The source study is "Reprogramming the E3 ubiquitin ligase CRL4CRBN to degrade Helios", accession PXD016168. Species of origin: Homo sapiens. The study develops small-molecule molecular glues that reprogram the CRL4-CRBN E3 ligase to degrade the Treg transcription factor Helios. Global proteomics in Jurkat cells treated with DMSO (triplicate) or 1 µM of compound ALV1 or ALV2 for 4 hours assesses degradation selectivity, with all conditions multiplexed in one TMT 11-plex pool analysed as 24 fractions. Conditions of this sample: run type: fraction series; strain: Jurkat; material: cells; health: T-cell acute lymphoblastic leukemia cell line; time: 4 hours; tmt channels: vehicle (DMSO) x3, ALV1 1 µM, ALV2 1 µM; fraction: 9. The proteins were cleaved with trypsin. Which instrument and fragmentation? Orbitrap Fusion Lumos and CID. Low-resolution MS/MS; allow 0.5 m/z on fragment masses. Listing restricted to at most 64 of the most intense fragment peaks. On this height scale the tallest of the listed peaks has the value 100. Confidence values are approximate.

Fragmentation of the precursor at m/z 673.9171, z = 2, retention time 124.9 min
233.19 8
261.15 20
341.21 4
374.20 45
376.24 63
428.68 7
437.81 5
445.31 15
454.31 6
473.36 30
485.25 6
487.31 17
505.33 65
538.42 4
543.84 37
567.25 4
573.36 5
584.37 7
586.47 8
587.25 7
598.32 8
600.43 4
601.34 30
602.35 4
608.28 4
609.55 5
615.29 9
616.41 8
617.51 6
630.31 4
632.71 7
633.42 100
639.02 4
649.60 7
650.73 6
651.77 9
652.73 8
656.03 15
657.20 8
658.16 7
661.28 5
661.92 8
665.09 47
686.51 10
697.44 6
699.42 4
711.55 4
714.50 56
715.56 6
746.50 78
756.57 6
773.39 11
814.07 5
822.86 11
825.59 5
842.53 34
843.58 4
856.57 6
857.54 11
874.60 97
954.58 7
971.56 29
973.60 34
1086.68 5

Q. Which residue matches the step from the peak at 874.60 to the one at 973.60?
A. The gap amounts to 99.00; the matching residue is valine (V) at residue mass 99.07.

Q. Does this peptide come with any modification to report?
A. Yes: a TMT 6/10/11-plex tag on K9.

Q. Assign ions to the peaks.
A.
- 233.19: a2
- 261.15: b2
- 374.20: b3
- 376.24: y1
- 437.81: y5 2+
- 445.31: a4
- 473.36: b4
- 487.31: y2-H2O or y6 2+
- 505.33: y2
- 543.84: y7 2+
- 573.36: a5
- 584.37: b5-NH3
- 601.34: b5
- 602.35: b5 13C
- 615.29: y3-H2O
- 633.42: y3
- 665.09: parent-H2O 2+
- 686.51: a6
- 697.44: b6-NH3
- 714.50: b6
- 715.56: b6 13C
- 746.50: y4
- 825.59: b7-NH3
- 842.53: b7
- 843.58: b7 13C
- 856.57: y5-H2O
- 857.54: y5-NH3
- 874.60: y5
- 954.58: b8-NH3
- 971.56: b8
- 973.60: y6
- 1086.68: y7

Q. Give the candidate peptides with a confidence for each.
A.
1. LFLVQLQEK[+229.1629] | confident, 99%

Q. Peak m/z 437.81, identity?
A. That's y5 2+ at m/z 437.81, in other words the last 5 residues (QLQEK), charge 2+.